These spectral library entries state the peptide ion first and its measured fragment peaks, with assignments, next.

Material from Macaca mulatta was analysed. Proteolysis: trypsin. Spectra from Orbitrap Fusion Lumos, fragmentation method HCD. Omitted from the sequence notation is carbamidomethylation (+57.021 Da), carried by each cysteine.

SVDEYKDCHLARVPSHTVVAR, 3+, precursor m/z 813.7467
- pico 159.113 intens. 100.0 [a2]
- pico 175.120 intens. 19.0 [y1]
- pico 178.207 intens. 9.1
- pico 187.108 intens. 30.7 [b2]
- pico 217.083 intens. 4.6 [internal DE-CO]
- pico 245.078 intens. 26.3 [internal DE]
- pico 292.167 intens. 7.0 [internal YK]
- pico 302.136 intens. 36.7 [b3]
- pico 403.185 intens. 8.2 [a4]
- pico 408.142 intens. 4.0 [internal DEY]
- pico 413.169 intens. 4.8 [b4-H2O]
- pico 431.179 intens. 25.0 [b4]
- pico 433.748 intens. 6.9 [y8(2+)]
- pico 545.344 intens. 6.1 [y5]
- pico 561.334 intens. 7.2 [y10(2+)]
- pico 566.248 intens. 6.2 [a5]
- pico 576.233 intens. 3.7 [b5-H2O]
- pico 594.246 intens. 4.3 [b5]
- pico 596.853 intens. 16.8 [y11(2+)]
- pico 616.003 intens. 10.3
- pico 616.337 intens. 14.4
- pico 653.394 intens. 14.4 [y12(2+)]
- pico 670.358 intens. 21.6
- pico 682.407 intens. 4.0 [y6]
- pico 707.370 intens. 12.8
- pico 707.702 intens. 19.8
- pico 713.374 intens. 15.0 [y18(3+)]
- pico 713.707 intens. 22.1 [y18(3+)+i]
- pico 721.924 intens. 17.1 [y13(2+)]
- pico 737.844 intens. 9.8 [b12(2+)]
- pico 738.346 intens. 11.0 [b12(2+)+i]
- pico 746.041 intens. 9.3
- pico 751.715 intens. 50.3 [y19(3+)]
- pico 769.428 intens. 6.6 [y7]
- pico 773.384 intens. 6.9
- pico 779.386 intens. 3.7
- pico 784.739 intens. 7.0 [y20(3+)]
- pico 787.376 intens. 11.9 [b13(2+)]
- pico 788.392 intens. 6.4
- pico 793.420 intens. 6.4 [y14-NH3(2+)]
- pico 799.403 intens. 4.7
- pico 801.939 intens. 74.1 [y14(2+)]
- pico 802.061 intens. 3.3
- pico 807.743 intens. 17.9 [prec-H2O(3+)]
- pico 808.076 intens. 35.8 [prec-NH3(3+)]
- pico 837.365 intens. 16.3 [b7]
- pico 850.941 intens. 6.0 [y15-NH3(2+)]
- pico 859.452 intens. 82.1 [y15(2+)]
- pico 866.487 intens. 53.4 [y8]
- pico 914.990 intens. 7.3 [y16-NH3(2+)]
- pico 923.500 intens. 75.3 [y16(2+)]
- pico 965.554 intens. 12.3 [y9]
- pico 996.517 intens. 5.9 [y17-NH3(2+)]
- pico 1005.030 intens. 59.4 [y17(2+)]
- pico 1060.553 intens. 5.3 [y18-H2O(2+)]
- pico 1069.554 intens. 22.2 [y18(2+)]
- pico 1070.053 intens. 33.0 [y18(2+)+i]
- pico 1097.537 intens. 5.4 [b19(2+)]
- pico 1118.559 intens. 15.6 [y19-NH3(2+)]
- pico 1127.066 intens. 83.8 [y19(2+)]
- pico 1133.065 intens. 3.3 [b20(2+)]
- pico 1134.457 intens. 4.2 [b9]
- pico 1175.659 intens. 4.6 [y11-NH3]
- pico 1247.549 intens. 4.6 [b10]
Certainty: near certain, 99%

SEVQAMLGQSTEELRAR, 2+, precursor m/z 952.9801
- pico 175.119 intens. 24.5 [y1]
- pico 178.202 intens. 65.5
- pico 178.222 intens. 100.0
- pico 204.087 intens. 21.3
- pico 217.082 intens. 46.3 [b2]
- pico 220.108 intens. 9.2
- pico 228.134 intens. 14.0 [internal VQ]
- pico 246.157 intens. 17.5 [y2]
- pico 272.170 intens. 15.4
- pico 316.152 intens. 25.1 [b3]
- pico 377.925 intens. 12.7
- pico 385.136 intens. 9.6
- pico 495.297 intens. 10.6
- pico 515.248 intens. 37.0 [b5]
- pico 515.338 intens. 17.1 [y4]
- pico 571.303 intens. 12.9
- pico 644.388 intens. 14.7 [y5]
- pico 732.380 intens. 12.1
- pico 783.855 intens. 17.9
- pico 795.410 intens. 17.5 [y14(2+)]
- pico 844.945 intens. 53.1 [y15(2+)]
- pico 915.461 intens. 18.2
- pico 931.475 intens. 22.7
- pico 940.461 intens. 14.1
- pico 943.979 intens. 30.4 [prec-H2O(2+)]
- pico 944.474 intens. 60.2 [prec-NH3(2+)]
- pico 990.499 intens. 15.7
- pico 1024.632 intens. 12.0
- pico 1072.540 intens. 18.3 [y9-NH3]
- pico 1104.567 intens. 11.8
- pico 1129.568 intens. 39.4 [y10-NH3]
- pico 1130.557 intens. 24.5
- pico 1143.548 intens. 13.4
- pico 1146.576 intens. 16.8 [y10]
- pico 1147.582 intens. 17.3 [y10+i]
- pico 1184.339 intens. 12.8
- pico 1199.631 intens. 14.0
- pico 1242.639 intens. 33.0 [y11-NH3]
- pico 1251.569 intens. 18.7
- pico 1283.677 intens. 21.5
- pico 1284.675 intens. 31.5
- pico 1308.588 intens. 43.4
- pico 1373.715 intens. 22.5
- pico 1374.683 intens. 15.2
- pico 1390.701 intens. 16.6 [y12]
- pico 1444.756 intens. 16.0
- pico 1445.732 intens. 17.4
Certainty: near certain, 99%

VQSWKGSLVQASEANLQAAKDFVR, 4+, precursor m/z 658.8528
- pico 175.120 intens. 23.0 [y1]
- pico 178.212 intens. 96.5
- pico 178.230 intens. 15.3
- pico 211.108 intens. 26.0 [b2-NH3]
- pico 225.100 intens. 15.0
- pico 228.136 intens. 70.2 [b2]
- pico 421.258 intens. 23.5 [y3]
- pico 429.750 intens. 12.4
- pico 434.743 intens. 10.1 [b8-H2O(2+)]
- pico 479.286 intens. 11.6
- pico 525.803 intens. 7.8
- pico 532.268 intens. 10.1
- pico 536.285 intens. 12.2 [y4]
- pico 543.958 intens. 16.2
- pico 544.289 intens. 28.1
- pico 557.305 intens. 12.3 [b10(2+)]
- pico 566.724 intens. 8.0
- pico 581.327 intens. 27.1 [y10(2+)]
- pico 586.299 intens. 9.4
- pico 616.847 intens. 31.7 [y11(2+)]
- pico 641.382 intens. 9.2
- pico 647.657 intens. 11.3
- pico 650.337 intens. 10.5
- pico 653.334 intens. 18.5
- pico 653.659 intens. 21.6
- pico 664.376 intens. 11.8 [y5]
- pico 681.200 intens. 8.8
- pico 681.370 intens. 30.6 [y12(2+)]
- pico 711.725 intens. 17.8
- pico 712.018 intens. 15.1
- pico 716.871 intens. 10.7
- pico 724.887 intens. 100.0 [y13(2+)]
- pico 735.423 intens. 34.5 [y6]
- pico 749.382 intens. 10.2
- pico 758.424 intens. 19.3
- pico 760.406 intens. 90.3 [y14(2+)]
- pico 773.408 intens. 13.4 [b7]
- pico 796.765 intens. 13.1
- pico 797.420 intens. 17.9
- pico 802.428 intens. 45.1 [y22(3+)]
- pico 806.460 intens. 48.5 [y7]
- pico 807.445 intens. 15.1
- pico 815.424 intens. 15.8 [y15-H2O(2+)]
- pico 815.924 intens. 61.4 [y15-NH3(2+)]
- pico 824.436 intens. 57.8 [y15(2+)]
- pico 829.389 intens. 8.6
- pico 834.099 intens. 13.4
- pico 839.447 intens. 18.9
- pico 840.098 intens. 15.4
- pico 851.454 intens. 11.4
- pico 868.473 intens. 28.5 [b8-H2O]
- pico 869.465 intens. 15.2 [b8-NH3]
- pico 871.443 intens. 14.5
- pico 876.440 intens. 8.9
- pico 886.489 intens. 67.5 [b8]
- pico 934.521 intens. 41.4 [y8]
- pico 967.496 intens. 10.7
- pico 985.552 intens. 38.9 [b9]
- pico 1002.529 intens. 15.4 [y19(2+)]
- pico 1003.044 intens. 27.0
- pico 1047.605 intens. 19.9 [y9]
- pico 1161.636 intens. 16.7 [y10]
- pico 1232.685 intens. 15.4 [y11]
- pico 1994.195 intens. 8.7
Certainty: near certain, 99%

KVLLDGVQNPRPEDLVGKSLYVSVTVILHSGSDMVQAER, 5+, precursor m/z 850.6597
- pico 173.128 intens. 9.5
- pico 175.119 intens. 11.1 [y1]
- pico 178.207 intens. 30.2
- pico 178.227 intens. 9.6
- pico 183.149 intens. 12.9
- pico 186.124 intens. 26.1 [internal GK]
- pico 197.165 intens. 12.3
- pico 199.181 intens. 9.4
- pico 228.171 intens. 13.3 [b2]
- pico 341.256 intens. 13.7 [b3]
- pico 454.342 intens. 9.7 [b4]
- pico 503.260 intens. 9.5 [y4]
- pico 569.368 intens. 21.3 [b5]
- pico 608.775 intens. 30.4 [y11(2+)]
- pico 665.318 intens. 11.2 [y12(2+)]
- pico 676.714 intens. 12.7
- pico 677.048 intens. 17.3
- pico 682.722 intens. 12.5 [b19(3+)]
- pico 714.403 intens. 9.9
- pico 733.369 intens. 17.0 [y6]
- pico 765.434 intens. 11.4
- pico 781.422 intens. 20.9 [b14(2+)]
- pico 821.920 intens. 17.7 [y15(2+)]
- pico 822.418 intens. 19.6 [y15(2+)+i]
- pico 837.963 intens. 23.8 [b15(2+)]
- pico 847.257 intens. 15.3 [prec-NH3(5+)]
- pico 847.458 intens. 20.4 [prec-NH3(5+)+i]
- pico 847.659 intens. 26.5 [prec-NH3(5+)+2i]
- pico 847.859 intens. 23.2 [prec-NH3(5+)+3i]
- pico 871.455 intens. 15.9 [y16(2+)]
- pico 887.498 intens. 39.6 [b16(2+)]
- pico 897.499 intens. 16.3
- pico 914.967 intens. 58.7 [y17(2+)]
- pico 915.992 intens. 38.6
- pico 921.235 intens. 15.6
- pico 921.485 intens. 18.8
- pico 924.521 intens. 26.0
- pico 925.025 intens. 32.8
- pico 935.453 intens. 10.0
- pico 949.992 intens. 18.3
- pico 950.240 intens. 20.4
- pico 950.490 intens. 24.1
- pico 964.501 intens. 50.2 [y18(2+)]
- pico 967.545 intens. 11.8
- pico 978.013 intens. 13.5
- pico 978.260 intens. 24.8
- pico 978.516 intens. 21.6
- pico 980.057 intens. 14.9 [b18(2+)]
- pico 992.451 intens. 53.5 [y9]
- pico 1006.278 intens. 21.8
- pico 1006.534 intens. 52.4
- pico 1006.785 intens. 47.0
- pico 1031.305 intens. 17.7
- pico 1031.553 intens. 28.3
- pico 1046.032 intens. 62.9 [y19(2+)]
- pico 1079.482 intens. 100.0 [y10]
- pico 1102.574 intens. 19.0 [y20(2+)]
- pico 1146.092 intens. 30.1 [y21(2+)]
- pico 1176.629 intens. 12.6
- pico 1216.540 intens. 88.0 [y11]
- pico 1238.648 intens. 9.6 [y23(2+)]
- pico 1329.622 intens. 44.2 [y12]
- pico 1442.708 intens. 19.9 [y13]
- pico 1642.830 intens. 9.3 [y15]
Certainty: near certain, 99%

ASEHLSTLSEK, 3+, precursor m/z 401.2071
- pico 110.071 intens. 77.2 [imm H]
- pico 113.071 intens. 25.2
- pico 116.070 intens. 9.1
- pico 120.081 intens. 8.4
- pico 129.102 intens. 54.6 [y1-H2O]
- pico 130.086 intens. 32.9 [y1-NH3]
- pico 131.081 intens. 53.5 [a2]
- pico 141.066 intens. 25.6 [b2-H2O]
- pico 147.113 intens. 60.4 [y1]
- pico 159.076 intens. 32.0 [b2]
- pico 161.092 intens. 10.9 [internal ST-CO]
- pico 171.076 intens. 9.8 [internal ST-H2O]
- pico 175.119 intens. 27.0
- pico 178.202 intens. 9.9
- pico 178.221 intens. 16.1
- pico 189.087 intens. 29.6 [internal ST]
- pico 203.103 intens. 9.2
- pico 217.082 intens. 12.1 [internal SE]
- pico 221.104 intens. 14.0
- pico 223.156 intens. 11.4 [internal HL-CO]
- pico 240.098 intens. 20.3
- pico 240.136 intens. 8.9
- pico 249.099 intens. 25.3 [internal EH-H2O]
- pico 251.151 intens. 21.1 [internal HL]
- pico 255.145 intens. 25.1
- pico 258.110 intens. 10.0
- pico 258.145 intens. 27.1 [y2-H2O]
- pico 267.109 intens. 31.0 [internal EH]
- pico 270.109 intens. 11.7 [b3-H2O]
- pico 272.172 intens. 100.0
- pico 276.156 intens. 24.7 [y2]
- pico 284.165 intens. 10.2
- pico 336.130 intens. 21.7 [internal SEH-H2O]
- pico 354.141 intens. 61.8 [internal SEH]
- pico 362.184 intens. 8.3 [internal EHL-H2O]
- pico 363.188 intens. 75.6 [y3]
- pico 380.195 intens. 8.8 [internal EHL]
- pico 385.257 intens. 49.5
- pico 386.865 intens. 21.2
- pico 391.713 intens. 11.3
- pico 425.180 intens. 11.3 [b4]
- pico 439.231 intens. 9.0 [internal HLST]
- pico 457.752 intens. 63.8 [y8(2+)]
- pico 467.227 intens. 29.4 [internal SEHL]
- pico 476.273 intens. 20.5 [y4]
- pico 496.288 intens. 12.6
- pico 510.264 intens. 9.1
- pico 513.315 intens. 71.4
- pico 523.254 intens. 9.5
- pico 536.253 intens. 8.7
- pico 538.265 intens. 15.6 [b5]
- pico 554.256 intens. 9.1
- pico 565.789 intens. 36.1 [y10(2+)]
- pico 577.321 intens. 25.8 [y5]
- pico 613.332 intens. 23.4
- pico 624.347 intens. 23.5
- pico 642.359 intens. 86.2
- pico 646.344 intens. 11.1 [y6-H2O]
- pico 664.352 intens. 84.7 [y6]
- pico 708.335 intens. 11.2 [b7-H2O]
- pico 750.379 intens. 11.7
- pico 768.396 intens. 10.5
- pico 777.436 intens. 74.6 [y7]
- pico 914.490 intens. 15.5 [y8]
Certainty: near certain, 99%